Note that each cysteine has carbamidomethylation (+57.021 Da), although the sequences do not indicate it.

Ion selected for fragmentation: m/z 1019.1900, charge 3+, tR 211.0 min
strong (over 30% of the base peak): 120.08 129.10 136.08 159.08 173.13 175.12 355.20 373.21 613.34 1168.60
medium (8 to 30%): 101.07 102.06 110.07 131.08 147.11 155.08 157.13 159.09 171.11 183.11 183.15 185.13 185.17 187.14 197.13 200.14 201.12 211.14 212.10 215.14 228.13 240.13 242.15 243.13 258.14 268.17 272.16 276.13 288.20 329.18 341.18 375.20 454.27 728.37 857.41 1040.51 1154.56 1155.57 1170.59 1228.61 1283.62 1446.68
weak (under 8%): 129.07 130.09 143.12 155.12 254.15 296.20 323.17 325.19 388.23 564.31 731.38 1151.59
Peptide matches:
* SALTVQFVTGSFIEKYDPTIEDFYRK isolated at M+1 | probable, 90%
Mods: none
Formula: C142H212N32O43
Monoisotopic mass: 3053.5386 Da
Matched intensity: 73%
Protein's organism: Homo sapiens
Precursor neutral mass: 3054.548 Da (M+1 peak)
Order taken from the database: S1-A2, V5-K15, P18-I20, F23-R25
Peak assignments: immonium Q 101.07 | immonium E 102.06 | immonium F 120.08 | y(1)-H2O 129.10 | y(1)-NH3 130.09 | a(2) 131.08 | immonium Y 136.08 | y(1) 147.11 | AL-CO internal 157.13 | b(2) 159.08 | TV-CO internal 173.13 | TV-H2O internal 183.11 | AL internal 185.13 | LT-CO internal 187.14 | LT-H2O internal 197.13 | VQ-CO internal 200.14 | TV internal 201.12 | LT internal 215.14 | VQ internal 228.13 | EK-H2O internal 240.13 | IE internal 243.13 | b(3)-H2O 254.15 | EK internal 258.14 | b(3) 272.16 | QF internal 276.13 | TVQ internal 329.18 | b(4)-H2O 355.20 | b(4) 373.21 | VQF internal 375.20 | b(5)-H2O 454.27 | y(4) 613.34 | y(5) 728.37 | y(6) 857.41 | b(21)-NH3(2+) 1155.57 | y(9) 1168.60 | y(10) 1283.62 | y(11) 1446.68

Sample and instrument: Source species: Homo sapiens. Enzymatic digestion was performed using trypsin. Ion dissociation was performed by HCD.